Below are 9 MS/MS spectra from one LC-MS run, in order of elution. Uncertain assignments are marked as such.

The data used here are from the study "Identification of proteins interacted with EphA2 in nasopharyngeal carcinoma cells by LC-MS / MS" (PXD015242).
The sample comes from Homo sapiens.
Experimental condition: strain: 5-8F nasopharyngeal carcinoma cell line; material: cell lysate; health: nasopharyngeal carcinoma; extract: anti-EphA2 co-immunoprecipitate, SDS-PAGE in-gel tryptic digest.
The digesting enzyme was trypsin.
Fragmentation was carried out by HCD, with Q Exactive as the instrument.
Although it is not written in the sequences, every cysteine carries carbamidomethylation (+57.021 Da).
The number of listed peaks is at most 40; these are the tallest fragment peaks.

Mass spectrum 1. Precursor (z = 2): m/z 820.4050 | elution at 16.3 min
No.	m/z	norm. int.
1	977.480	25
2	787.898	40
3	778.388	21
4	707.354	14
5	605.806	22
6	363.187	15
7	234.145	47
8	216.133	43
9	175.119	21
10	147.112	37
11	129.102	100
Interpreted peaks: y1+ (147.112) | y2+ (234.145) | y3+ (363.187) | y7+ (707.354) | y8+ (778.388) | y10+ (977.480) | b2+ (216.133) | y1-H2O+ (129.102) | p-CH4SO++ (787.898)
Rank 1: SKAM(+15.99)DLAQAGSTVESK picked at isotope +1 (prob. 90%)
Explained intensity: 89%; Precursor neutral mass: 1638.795 Da (M+1 peak)

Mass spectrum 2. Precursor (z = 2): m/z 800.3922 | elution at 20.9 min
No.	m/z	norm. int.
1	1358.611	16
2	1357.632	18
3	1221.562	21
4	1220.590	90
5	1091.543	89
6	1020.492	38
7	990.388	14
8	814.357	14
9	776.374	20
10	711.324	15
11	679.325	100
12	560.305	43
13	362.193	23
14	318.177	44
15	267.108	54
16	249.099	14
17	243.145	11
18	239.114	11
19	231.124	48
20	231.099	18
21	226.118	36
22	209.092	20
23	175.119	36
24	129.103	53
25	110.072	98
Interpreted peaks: y1+ (175.119) | y2+ (318.177) | y4+ (560.305) | y6+ (776.374) | y8+ (1020.492) | y9+ (1091.543) | y10+ (1220.590) | y11+ (1357.632) | y11++ (679.325) | b2+ (243.145) | b6+ (711.324) | b2-NH3+ (226.118) | b3-H2O+ (362.193) | HE-CO internal (239.114) | HE-H2O internal (249.099) | HE internal (267.108) | imm. H (110.072)
Rank 1: NKHEAMITDLEE(+14.02)R (prob. 75%); NKHEAMITDLE(+14.02)ER (prob. 15%)
Too few site-determining ions to place the modification firmly.
Precursor neutral mass: 1598.770 Da

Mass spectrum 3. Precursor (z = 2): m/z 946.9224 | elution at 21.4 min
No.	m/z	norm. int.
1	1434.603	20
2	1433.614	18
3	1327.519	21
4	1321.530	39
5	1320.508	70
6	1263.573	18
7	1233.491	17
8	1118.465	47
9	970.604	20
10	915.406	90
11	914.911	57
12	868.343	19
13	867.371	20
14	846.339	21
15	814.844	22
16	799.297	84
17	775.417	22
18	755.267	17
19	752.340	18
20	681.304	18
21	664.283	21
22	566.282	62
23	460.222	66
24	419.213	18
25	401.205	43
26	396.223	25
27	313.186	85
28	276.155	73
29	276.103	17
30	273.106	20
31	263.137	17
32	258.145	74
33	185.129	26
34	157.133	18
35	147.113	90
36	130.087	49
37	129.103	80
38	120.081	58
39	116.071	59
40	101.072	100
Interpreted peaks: y1+ (147.113) | y2+ (276.155) | y3+ (419.213) | y4+ (566.282) | y5+ (681.304) | y6+ (752.340) | y7+ (867.371) | y9+ (1118.465) | y10+ (1233.491) | y12+ (1433.614) | b2+ (185.129) | b3+ (313.186) | b4+ (460.222) | b12++ (664.283) | y1-H2O+ (129.103) | y1-NH3+ (130.087) | y2-H2O+ (258.145) | y3-H2O+ (401.205) | y14-NH3++ (846.339) | b4-CH4SO+ (396.223) | a2+ (157.133) | E(+14.02)E internal (273.106) | QM(+15.99) internal (276.103) | imm. Q (101.072) | imm. F (120.081)
Rank 1: LAQM(+15.99)ISDHNDADFE(+14.02)EK (prob. 90%)
Explained intensity: 65%; Precursor neutral mass: 1891.830 Da

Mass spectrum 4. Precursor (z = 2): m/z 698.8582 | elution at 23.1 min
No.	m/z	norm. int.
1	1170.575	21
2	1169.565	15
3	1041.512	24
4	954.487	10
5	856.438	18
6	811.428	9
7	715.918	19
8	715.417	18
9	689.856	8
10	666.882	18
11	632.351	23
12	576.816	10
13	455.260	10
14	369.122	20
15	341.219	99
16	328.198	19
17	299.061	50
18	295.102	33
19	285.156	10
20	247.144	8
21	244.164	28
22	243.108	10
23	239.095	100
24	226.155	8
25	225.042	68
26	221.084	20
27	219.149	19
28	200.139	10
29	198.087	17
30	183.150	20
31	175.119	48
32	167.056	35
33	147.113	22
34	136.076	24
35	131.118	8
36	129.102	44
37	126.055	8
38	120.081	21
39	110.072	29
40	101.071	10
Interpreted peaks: y1+ (147.113) | y2+ (244.164) | y3+ (341.219) | y4+ (455.260) | y7+ (811.428) | y8+ (954.487) | y9+ (1041.512) | y11+ (1169.565) | b4+ (285.156) | y1-H2O+ (129.102) | y2-H2O+ (226.155) | a3+ (200.139) | p-H2O++ (689.856) | y11+ 13C (1170.575)
Rank 1: GGIGASE(+14.02)NLENPPK (prob. 85%)
Explained intensity: 32%; Precursor neutral mass: 1395.702 Da

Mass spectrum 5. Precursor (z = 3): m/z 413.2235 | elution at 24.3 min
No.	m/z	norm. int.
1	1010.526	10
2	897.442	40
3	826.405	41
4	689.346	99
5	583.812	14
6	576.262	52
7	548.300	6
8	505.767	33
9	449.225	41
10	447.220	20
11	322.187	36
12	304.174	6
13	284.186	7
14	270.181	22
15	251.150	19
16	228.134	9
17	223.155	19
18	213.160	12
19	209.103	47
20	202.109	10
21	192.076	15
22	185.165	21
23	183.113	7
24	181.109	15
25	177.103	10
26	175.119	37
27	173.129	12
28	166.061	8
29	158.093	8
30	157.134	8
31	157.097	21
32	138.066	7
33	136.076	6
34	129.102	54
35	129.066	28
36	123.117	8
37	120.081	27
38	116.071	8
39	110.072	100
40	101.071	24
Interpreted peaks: y1+ (175.119) | y3+ (447.220) | y4+ (576.262) | y5+ (689.346) | y6+ (826.405) | y7+ (897.442) | y7++ (449.225) | y8+ (1010.526) | y8++ (505.767) | y10++ (583.812) | b2+ (129.066) | b3+ (228.134) | y1-NH3+ (158.093) | a2+ (101.071) | GV-CO internal (129.102) | GV internal (157.097) | AH-CO internal (181.109) | VL-CO internal (185.165) | AH internal (209.103) | VL internal (213.160) | HL-CO internal (223.155) | HL internal (251.150) | GVL internal (270.181) | LAH internal (322.187) | imm. H (110.072)
Rank 1: AGVLAHLEE(+14.02)ER (prob. 45%); AGVLAHLEEE(+14.02)R (prob. 45%)
Too few site-determining ions to place the modification firmly.
Precursor neutral mass: 1236.649 Da

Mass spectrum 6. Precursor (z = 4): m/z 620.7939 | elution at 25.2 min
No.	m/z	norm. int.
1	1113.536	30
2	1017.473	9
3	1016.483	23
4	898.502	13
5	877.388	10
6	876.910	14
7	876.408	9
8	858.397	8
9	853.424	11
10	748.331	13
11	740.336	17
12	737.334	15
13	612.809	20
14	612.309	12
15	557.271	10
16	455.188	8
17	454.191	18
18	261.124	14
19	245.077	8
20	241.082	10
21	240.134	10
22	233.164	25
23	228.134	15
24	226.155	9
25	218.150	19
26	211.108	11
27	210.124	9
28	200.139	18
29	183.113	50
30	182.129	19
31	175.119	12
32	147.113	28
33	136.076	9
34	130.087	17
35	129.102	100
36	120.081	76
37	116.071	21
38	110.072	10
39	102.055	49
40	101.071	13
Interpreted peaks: y1+ (147.113) | y2+ (218.150) | y6+ (748.331) | y14++ (876.408) | b2+ (228.134) | y1-H2O+ (129.102) | y1-NH3+ (130.087) | b2-H2O+ (210.124) | b2-NH3+ (211.108) | b4-H2O+ (454.191) | b12-NH3++ (737.334) | b14-NH3++ (858.397) | a1+ (101.071) | a2+ (200.139) | imm. E (102.055) | imm. F (120.081) | y14++ 13C (876.910)
Rank 1: QVEDEKNSFREQLEE(+14.02)EEEAK (prob. 10%); QVEDEKNSFREQLEEEEE(+14.02)AK (prob. 10%); QVEDEKNSFREQLEEE(+14.02)EEAK (prob. 10%); QVEDEKNSFREQLEEEE(+14.02)EAK (prob. 10%)
Too few site-determining ions to place the modification firmly.
Precursor neutral mass: 2479.146 Da

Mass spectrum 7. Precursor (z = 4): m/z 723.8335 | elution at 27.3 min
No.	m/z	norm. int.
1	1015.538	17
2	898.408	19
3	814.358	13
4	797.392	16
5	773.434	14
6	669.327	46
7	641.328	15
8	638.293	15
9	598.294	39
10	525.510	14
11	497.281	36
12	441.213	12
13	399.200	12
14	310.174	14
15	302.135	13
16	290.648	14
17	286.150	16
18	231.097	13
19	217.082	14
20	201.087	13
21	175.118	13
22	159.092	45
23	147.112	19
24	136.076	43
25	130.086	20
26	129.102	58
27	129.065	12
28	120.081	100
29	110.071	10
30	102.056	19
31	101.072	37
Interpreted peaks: y1+ (147.112) | y2+ (310.174) | y6+ (814.358) | b2+ (286.150) | b5+ (598.294) | b6+ (669.327) | b7+ (797.392) | b7++ (399.200) | y1-H2O+ (129.102) | y1-NH3+ (130.086) | b5-H2O++ (290.648) | b8-NH3++ (441.213) | a1+ (102.056) | EA internal (201.087) | TE internal (231.097) | TEA internal (302.135) | imm. Q (101.072) | imm. F (120.081) | imm. Y (136.076) | imm. W (159.092)
Rank 1: ERPSQAQTEAFWENKQM(+15.99)ENNFYK picked at isotope +1 (prob. 85%)
Explained intensity: 76%; Precursor neutral mass: 2891.305 Da (M+1 peak)

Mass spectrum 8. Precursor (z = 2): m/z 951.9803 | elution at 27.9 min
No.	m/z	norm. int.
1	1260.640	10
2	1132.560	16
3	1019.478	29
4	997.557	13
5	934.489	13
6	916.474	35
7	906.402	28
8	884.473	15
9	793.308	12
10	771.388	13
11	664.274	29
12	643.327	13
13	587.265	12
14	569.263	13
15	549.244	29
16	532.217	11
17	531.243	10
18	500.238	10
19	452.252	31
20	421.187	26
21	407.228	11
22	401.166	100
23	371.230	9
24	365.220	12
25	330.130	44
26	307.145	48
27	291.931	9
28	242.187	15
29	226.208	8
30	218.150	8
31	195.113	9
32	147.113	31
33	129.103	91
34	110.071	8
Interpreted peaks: y1+ (147.113) | y2+ (307.145) | y3+ (421.187) | y4+ (549.244) | y5+ (664.274) | y6+ (793.308) | y7+ (906.402) | y8+ (1019.478) | y9+ (1132.560) | y10+ (1260.640) | b2+ (242.187) | b3+ (371.230) | b5+ (643.327) | b6+ (771.388) | b7+ (884.473) | b8+ (997.557) | y1-H2O+ (129.103) | y4-NH3+ (532.217) | E(+14.02)EQ internal (401.166)
Rank 1: KLEE(+14.02)EQIILEDQNCK (prob. 45%); KLEEE(+14.02)QIILEDQNCK (prob. 45%)
Too few site-determining ions to place the modification firmly.
Precursor neutral mass: 1901.946 Da

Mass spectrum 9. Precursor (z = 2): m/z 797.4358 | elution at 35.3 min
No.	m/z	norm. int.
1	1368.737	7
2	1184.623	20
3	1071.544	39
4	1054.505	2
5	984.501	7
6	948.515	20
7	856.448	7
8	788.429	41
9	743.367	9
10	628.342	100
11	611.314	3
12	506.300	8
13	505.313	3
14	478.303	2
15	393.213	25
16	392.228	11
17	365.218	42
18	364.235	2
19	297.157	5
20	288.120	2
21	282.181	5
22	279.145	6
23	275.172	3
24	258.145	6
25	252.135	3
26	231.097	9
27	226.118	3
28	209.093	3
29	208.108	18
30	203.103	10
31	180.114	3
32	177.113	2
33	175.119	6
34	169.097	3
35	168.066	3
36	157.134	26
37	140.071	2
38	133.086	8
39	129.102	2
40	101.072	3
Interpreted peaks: y1+ (175.119) | y5+ (628.342) | y6+ (743.367) | y7+ (856.448) | y8+ (984.501) | y9+ (1071.544) | y10+ (1184.623) | y12+ (1368.737) | b2+ (226.118) | b3+ (297.157) | y5-NH3+ (611.314) | y9-NH3+ (1054.505) | b2-H2O+ (208.108) | b2-NH3+ (209.093) | b3-H2O+ (279.145) | b4-H2O+ (392.228) | b4-NH3+ (393.213) | b5-H2O+ (505.313) | b5-NH3+ (506.300) | b9-H2O+ (948.515) | a1+ (101.072) | p-H2O++ (788.429) | PA internal (169.097) | PAI internal (282.181)
Rank 1: QPAIISQLDPVNE(+14.02)R (prob. 85%)
Explained intensity: 74%; Precursor neutral mass: 1592.857 Da